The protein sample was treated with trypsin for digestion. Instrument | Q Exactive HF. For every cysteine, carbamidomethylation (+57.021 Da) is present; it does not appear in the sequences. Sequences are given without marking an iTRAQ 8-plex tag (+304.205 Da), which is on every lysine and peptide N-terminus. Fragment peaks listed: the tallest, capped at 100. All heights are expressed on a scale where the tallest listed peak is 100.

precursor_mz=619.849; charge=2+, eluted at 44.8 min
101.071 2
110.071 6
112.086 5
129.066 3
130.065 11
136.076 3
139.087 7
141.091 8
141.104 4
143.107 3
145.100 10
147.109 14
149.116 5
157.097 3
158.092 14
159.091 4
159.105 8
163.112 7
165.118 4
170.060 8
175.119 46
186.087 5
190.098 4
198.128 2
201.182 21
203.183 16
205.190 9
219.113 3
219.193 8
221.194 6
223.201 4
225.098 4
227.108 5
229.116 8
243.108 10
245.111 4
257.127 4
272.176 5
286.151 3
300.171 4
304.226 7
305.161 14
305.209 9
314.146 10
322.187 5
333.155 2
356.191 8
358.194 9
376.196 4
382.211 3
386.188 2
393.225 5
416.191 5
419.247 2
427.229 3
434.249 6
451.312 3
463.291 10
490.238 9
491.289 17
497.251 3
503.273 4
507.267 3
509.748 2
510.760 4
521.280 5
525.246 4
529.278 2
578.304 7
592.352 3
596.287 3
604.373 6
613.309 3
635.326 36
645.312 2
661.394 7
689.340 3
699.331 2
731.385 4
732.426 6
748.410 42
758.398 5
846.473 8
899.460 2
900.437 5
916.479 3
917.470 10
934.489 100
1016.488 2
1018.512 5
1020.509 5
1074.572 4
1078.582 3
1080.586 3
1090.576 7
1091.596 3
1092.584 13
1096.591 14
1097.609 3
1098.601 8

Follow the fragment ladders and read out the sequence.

Given a precursor m/z of 619.849 and a charge of 2+, the neutral mass equals 1237.683 Da.

y ladder, starting at 19.018 for water plus a proton, read from the C-terminus:
y1 175.119: +156.101 = R
y2 322.187: +147.068 = F
y3 393.225: +71.038 = A
y4 507.267: +114.042 = N
y5 578.304: +71.037 = A
y6 635.326: +57.022 = G
y7 748.410: +113.084 = L/I
Last y -> MH+ (whole peptide): 490.28 = W with the terminal +304.21

From the N-terminus, the b series, with one proton (1.007) as its origin:
b1 491.289: +490.282 = W with the terminal +304.21
b2 604.373: +113.084 = L/I
b3 661.394: +57.021 = G
b4 732.426: +71.032 = A
b5 846.473: +114.047 = N
Between the last b ion and the whole peptide (MH+ - H2O): 374.21 = an open gap

The sequence assigned to this spectrum is WLGANAFR, and its computed mass is 1237.687 Da. These steps cannot tell L from I.

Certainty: 99%
What each peak is: 175.119 -> y1, 748.410 -> y7, 635.326 -> y6, 491.289 -> b1, 305.161 -> y2-NH3, 158.092 -> y1-NH3, 463.291 -> a1, 243.108 -> internal GAN, 314.146 -> internal GANA, 490.238 -> y4-NH3, 846.473 -> b5, 356.191 -> internal LGAN, 661.394 -> b3, 578.304 -> y5, 732.426 -> b4, 604.373 -> b2, 393.225 -> y3, 322.187 -> y2, 112.086 -> immonium R-NH3, 376.196 -> y3-NH3, 731.385 -> y7-NH3, 159.091 -> immonium W, 507.267 -> y4, 333.155 -> internal NAF